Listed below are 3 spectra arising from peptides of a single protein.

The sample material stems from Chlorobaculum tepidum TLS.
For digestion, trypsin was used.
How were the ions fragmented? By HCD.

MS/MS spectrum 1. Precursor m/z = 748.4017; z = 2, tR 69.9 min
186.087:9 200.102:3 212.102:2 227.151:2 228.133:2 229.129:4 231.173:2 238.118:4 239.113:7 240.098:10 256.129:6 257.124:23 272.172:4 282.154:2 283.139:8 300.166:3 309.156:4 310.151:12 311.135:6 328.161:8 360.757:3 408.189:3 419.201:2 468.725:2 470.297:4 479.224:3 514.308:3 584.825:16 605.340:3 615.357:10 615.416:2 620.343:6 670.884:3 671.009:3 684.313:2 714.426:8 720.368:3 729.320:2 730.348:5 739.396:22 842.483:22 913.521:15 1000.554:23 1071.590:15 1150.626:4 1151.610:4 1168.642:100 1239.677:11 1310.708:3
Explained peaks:
y2 +PR: 272.172
y5 +GGK: 514.308
y6 +T: 615.357
y7 +V: 714.426
y9 +GA: 842.483
y10 +A: 913.521
y11 +S: 1000.554
y12 +A: 1071.590
y13 +P: 1168.642
y13^2: 584.825
y14 +A: 1239.677
y14^2: 620.343
y15 +A: 1310.708
b2 +QG: 186.087
b3 +A: 257.124
b4 +A: 328.161
y13-H2O: 1150.626
y13-NH3: 1151.610
b3-H2O: 239.113
b3-NH3: 240.098
b4-H2O: 310.151
b4-NH3: 311.135
b5-NH3: 408.189
b6-NH3: 479.224
a3: 229.129
a4: 300.166
precursor-H2O^2: 739.396
int(GAA): 200.102
int(GAV): 228.133
int(PAS-H2O): 238.118
int(PAS): 256.129
Interpretation: QGAAPASAGAVTGGKPR 99%

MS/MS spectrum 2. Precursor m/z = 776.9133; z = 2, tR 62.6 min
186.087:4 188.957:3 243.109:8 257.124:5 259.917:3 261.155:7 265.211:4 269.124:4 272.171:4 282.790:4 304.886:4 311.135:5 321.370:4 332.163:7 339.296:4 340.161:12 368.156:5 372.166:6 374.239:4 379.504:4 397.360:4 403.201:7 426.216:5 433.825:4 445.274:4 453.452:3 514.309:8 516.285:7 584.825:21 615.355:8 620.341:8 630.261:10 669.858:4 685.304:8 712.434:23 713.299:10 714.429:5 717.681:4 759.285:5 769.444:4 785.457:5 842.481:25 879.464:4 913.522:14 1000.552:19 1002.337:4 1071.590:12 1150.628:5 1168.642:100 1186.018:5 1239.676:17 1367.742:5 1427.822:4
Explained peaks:
y2 +PR: 272.171
y5 +GGK: 514.309
y6 +T: 615.355
y7 +V: 714.429
y8 +A: 785.457
y9 +G: 842.481
y10 +A: 913.522
y11 +S: 1000.552
y12 +A: 1071.590
y13 +P: 1168.642
y13^2: 584.825
y14 +A: 1239.676
y14^2: 620.341
y16 +GA: 1367.742
b2 +GQ: 186.087
b3 +G: 243.109
y13-H2O: 1150.628
b5-NH3: 368.156
int(QGA): 257.124
Interpretation: GQGAAPASAGAVTGGKPR 99%

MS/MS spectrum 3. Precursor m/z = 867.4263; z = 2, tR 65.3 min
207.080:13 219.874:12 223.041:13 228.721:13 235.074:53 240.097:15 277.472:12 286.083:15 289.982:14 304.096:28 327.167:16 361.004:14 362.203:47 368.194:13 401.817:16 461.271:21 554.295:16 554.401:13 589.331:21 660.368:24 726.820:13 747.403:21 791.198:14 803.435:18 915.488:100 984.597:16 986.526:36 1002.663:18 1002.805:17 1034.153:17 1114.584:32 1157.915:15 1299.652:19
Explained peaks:
y4: 362.203
y5 +V: 461.271
y7 +GA: 589.331
y8 +A: 660.368
y9 +S: 747.403
y11 +PA: 915.488
y12 +A: 986.526
y14 +GA: 1114.584
b2 +M(+15.99)S: 235.074
b3-H2O: 304.096
a2: 207.080
int(APAS): 327.167
Interpretation: M(+15.99)SSLGQGAAPASAGAVTGGK 99%

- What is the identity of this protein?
  Cytochrome b6-f complex iron-sulfur subunit (petC, Q9F722).

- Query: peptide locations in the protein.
  MSSLGQGAAPASAGAVTGGK (13-32), GQGAAPASAGAVTGGKPR (17-34), QGAAPASAGAVTGGKPR (18-34).

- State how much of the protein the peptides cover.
  22/181 residues (12%).